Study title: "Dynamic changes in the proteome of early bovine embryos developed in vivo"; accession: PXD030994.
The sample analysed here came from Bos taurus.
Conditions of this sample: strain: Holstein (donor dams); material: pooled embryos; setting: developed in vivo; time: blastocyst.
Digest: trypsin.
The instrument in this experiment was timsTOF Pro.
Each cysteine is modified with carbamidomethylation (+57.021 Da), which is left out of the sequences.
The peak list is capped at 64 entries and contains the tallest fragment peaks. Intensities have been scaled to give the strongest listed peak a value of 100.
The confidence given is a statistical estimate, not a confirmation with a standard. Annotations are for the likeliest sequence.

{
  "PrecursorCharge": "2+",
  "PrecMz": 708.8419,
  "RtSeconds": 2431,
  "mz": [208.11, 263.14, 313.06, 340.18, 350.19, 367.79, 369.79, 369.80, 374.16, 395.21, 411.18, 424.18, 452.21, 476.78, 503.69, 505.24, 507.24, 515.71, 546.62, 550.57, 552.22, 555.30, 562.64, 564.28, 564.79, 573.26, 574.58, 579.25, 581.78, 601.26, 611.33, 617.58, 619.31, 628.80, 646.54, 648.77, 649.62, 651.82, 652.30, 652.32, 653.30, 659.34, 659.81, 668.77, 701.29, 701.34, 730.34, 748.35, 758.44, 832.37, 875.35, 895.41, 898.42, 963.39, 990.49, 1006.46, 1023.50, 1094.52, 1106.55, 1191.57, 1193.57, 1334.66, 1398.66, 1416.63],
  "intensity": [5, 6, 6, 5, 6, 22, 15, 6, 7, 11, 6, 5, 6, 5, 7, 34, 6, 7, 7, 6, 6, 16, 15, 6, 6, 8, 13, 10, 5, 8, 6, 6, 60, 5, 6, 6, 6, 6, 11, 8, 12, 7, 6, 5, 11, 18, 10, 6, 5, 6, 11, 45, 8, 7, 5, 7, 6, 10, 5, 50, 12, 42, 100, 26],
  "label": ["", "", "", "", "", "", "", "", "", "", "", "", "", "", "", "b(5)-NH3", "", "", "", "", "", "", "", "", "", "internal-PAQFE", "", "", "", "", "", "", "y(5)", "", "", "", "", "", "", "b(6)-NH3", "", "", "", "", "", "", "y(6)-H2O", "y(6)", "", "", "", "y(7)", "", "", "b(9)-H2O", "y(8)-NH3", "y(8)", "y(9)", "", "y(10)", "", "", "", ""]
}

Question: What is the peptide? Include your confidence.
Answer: QPPAQFEPLDM[Oxidation]K (confidence 99%)

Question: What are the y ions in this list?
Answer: y5, y6, y7, y8, y9 and y10.

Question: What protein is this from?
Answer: DNA replication licensing factor MCM7 (MCM7, Q3ZBH9), residues 546 to 557.